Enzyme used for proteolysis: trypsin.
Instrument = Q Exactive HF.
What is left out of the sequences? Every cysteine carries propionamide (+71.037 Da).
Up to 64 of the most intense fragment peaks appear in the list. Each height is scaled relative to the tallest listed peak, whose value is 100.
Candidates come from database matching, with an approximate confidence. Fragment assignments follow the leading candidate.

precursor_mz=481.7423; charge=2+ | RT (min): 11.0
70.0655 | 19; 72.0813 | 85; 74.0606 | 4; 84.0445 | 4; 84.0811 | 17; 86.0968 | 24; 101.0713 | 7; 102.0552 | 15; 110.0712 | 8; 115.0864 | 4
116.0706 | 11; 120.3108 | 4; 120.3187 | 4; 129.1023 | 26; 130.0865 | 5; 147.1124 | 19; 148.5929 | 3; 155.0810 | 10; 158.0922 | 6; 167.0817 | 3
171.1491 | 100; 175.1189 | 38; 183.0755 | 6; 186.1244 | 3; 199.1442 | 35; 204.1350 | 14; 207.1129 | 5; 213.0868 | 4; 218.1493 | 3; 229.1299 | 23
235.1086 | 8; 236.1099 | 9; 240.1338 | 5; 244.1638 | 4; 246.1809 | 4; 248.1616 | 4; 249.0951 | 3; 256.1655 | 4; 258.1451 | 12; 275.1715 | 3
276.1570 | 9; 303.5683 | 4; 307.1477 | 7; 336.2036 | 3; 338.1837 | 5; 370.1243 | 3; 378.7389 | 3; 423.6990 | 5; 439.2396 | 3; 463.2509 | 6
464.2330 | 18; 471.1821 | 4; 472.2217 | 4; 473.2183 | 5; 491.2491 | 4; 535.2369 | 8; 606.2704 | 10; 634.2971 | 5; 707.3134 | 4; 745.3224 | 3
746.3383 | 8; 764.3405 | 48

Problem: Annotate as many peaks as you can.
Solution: {"147.11": "y1", "276.16": "y2", "535.24": "y5", "606.27": "y6", "707.31": "y7", "764.34": "y8", "199.14": "b2", "256.17": "b3", "129.10": "y1-H2O", "130.09": "y1-NH3", "258.15": "y2-H2O", "746.34": "y8-H2O", "423.70": "y9-NH3^2", "171.15": "a2", "72.08": "Imm-V", "74.06": "Imm-T", "84.04": "Imm-E-H2O", "84.08": "Imm-K-NH3", "102.06": "Imm-E"}

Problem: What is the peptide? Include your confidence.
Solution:
1) VVGTAGSDEK, probability 99%

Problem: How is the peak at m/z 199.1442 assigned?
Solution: Identity of m/z 199.1442: b2 - the first 2 residues (VV), charge 1+.

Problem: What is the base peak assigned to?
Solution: The ion a2 gives the peak at m/z 171.1491; it corresponds to the first 2 residues (VV), charge 1+, minus CO.